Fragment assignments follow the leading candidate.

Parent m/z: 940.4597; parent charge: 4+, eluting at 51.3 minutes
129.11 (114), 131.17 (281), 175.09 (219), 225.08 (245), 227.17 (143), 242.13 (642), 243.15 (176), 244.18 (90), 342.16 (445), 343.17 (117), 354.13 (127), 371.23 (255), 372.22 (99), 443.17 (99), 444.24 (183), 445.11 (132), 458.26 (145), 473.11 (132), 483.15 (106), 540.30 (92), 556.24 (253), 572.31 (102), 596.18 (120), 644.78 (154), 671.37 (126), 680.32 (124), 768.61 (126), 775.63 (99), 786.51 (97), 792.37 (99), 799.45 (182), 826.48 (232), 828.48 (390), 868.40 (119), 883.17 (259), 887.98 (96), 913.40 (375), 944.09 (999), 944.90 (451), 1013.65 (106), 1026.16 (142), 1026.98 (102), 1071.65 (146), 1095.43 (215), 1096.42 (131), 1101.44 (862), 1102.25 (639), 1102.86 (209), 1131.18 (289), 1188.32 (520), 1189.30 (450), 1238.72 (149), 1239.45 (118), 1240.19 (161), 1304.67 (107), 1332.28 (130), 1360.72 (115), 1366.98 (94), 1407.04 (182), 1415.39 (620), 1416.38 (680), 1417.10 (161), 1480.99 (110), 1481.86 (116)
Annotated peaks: y1 +R 175.09; y4 +PGD 444.24; y5 +Q 572.31; y6 +V 671.37; y7 +K 799.45; y9 +VD 1013.65; y14++ 775.63; y21++ 1188.32; y22++ +T 1238.72; y24+++ +GQ 887.98; y25++ +A 1366.98; y26++ +P 1415.39; y26+++ 944.09; y28+++ +DM 1026.16; y30+++ +PE 1101.44; b2 +LQ 242.13; b3 +E 371.23; b4 +S 458.26; b2-NH3 225.08; b3-NH3 354.13; b8-NH3 or y16++ 913.40; y27++ or b27++ 1480.99
Leading candidate: LQESPEDMPAGQTPHTTILYGHNDLVDKVQPGDR (confidence 99%)
Elemental formula: C161H252N46O56S
Calculated monoisotopic mass: 3757.8006 Da
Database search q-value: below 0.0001
Protein: DNA replication licensing factor mcm4-B (mcm4-b, P30664)
Residues: 354-387
Species: Xenopus laevis
Measured neutral mass: 3757.810 Da

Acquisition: In terms of species, the sample is from Xenopus laevis. Streptavidin beads carrying biotinylated H3.3 tail peptides incubated with interphase or mitotic egg extracts, washed, on-bead trypsin/LysC digestion, C18 StageTip desalting; RSLCnano nanoLC coupled to an Orbitrap Fusion Tribrid; Sequest HF search (Proteome Discoverer). The sample: material: egg extract; extract: biotinylated H3.3 N-terminal tail peptide pull-down, streptavidin beads. Enzyme used for proteolysis: trypsin. For these spectra the fragmentation method was HCD. Fragment tolerance: 0.5 m/z.